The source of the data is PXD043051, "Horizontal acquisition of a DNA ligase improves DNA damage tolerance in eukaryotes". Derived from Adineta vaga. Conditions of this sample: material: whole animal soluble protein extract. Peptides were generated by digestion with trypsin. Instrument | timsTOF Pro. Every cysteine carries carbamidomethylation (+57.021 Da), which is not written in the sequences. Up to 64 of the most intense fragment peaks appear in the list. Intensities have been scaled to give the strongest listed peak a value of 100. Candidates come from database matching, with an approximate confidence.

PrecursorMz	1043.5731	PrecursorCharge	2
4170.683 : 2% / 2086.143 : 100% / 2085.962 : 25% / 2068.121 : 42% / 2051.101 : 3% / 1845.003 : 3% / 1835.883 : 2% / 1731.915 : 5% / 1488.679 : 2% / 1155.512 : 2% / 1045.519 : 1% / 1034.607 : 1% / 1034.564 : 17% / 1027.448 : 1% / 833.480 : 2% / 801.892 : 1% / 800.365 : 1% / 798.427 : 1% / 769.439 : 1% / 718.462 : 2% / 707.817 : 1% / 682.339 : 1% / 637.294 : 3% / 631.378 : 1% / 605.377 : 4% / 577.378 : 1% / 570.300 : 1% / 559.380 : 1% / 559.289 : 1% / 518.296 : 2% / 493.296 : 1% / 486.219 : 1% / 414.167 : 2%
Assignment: QLIHLIDTQQQHLTELR [very likely, 90%]
Modified residues: none | Elemental formula: C91H152N28O28 | Monoisotopic mass: 2085.1331 Da | Precursor mass error: -0.7 ppm | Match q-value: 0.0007 | Order taken from the database: Q1-L2, H4-L5, D7-H12, T14-R17
Peak assignments:
* 518.296 = y4
* 577.378 = a5
* 605.377 = b5
* 631.378 = y5
* 718.462 = b6
* 1034.564 = precursor-H2O++
* 1731.915 = y14
* 1845.003 = y15
* 2086.143 = precursor